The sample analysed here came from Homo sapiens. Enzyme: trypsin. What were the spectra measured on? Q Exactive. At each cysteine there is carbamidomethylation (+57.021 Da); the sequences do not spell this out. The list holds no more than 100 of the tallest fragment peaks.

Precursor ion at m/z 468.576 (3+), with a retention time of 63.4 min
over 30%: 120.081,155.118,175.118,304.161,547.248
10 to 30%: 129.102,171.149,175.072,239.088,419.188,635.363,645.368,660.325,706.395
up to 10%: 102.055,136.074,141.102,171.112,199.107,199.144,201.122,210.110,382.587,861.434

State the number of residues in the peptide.
The peptide has 11 residues.

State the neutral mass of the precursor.
1402.706 Da = 3 × (m/z − 1.00728).

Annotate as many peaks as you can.
y1 +R = 175.118; y2 +E = 304.161; y3 +D = 419.188; y4 +Q = 547.248; y5 +L = 660.325; a2 = 175.072; imm. E = 102.055

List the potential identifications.
DSVK[GG]TVLQDER, probability 0.99

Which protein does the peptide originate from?
Nucleoporin NUP188 (NUP188, Q5SRE5), residues 106 to 116.

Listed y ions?
y1, y2, y3, y4 and y5.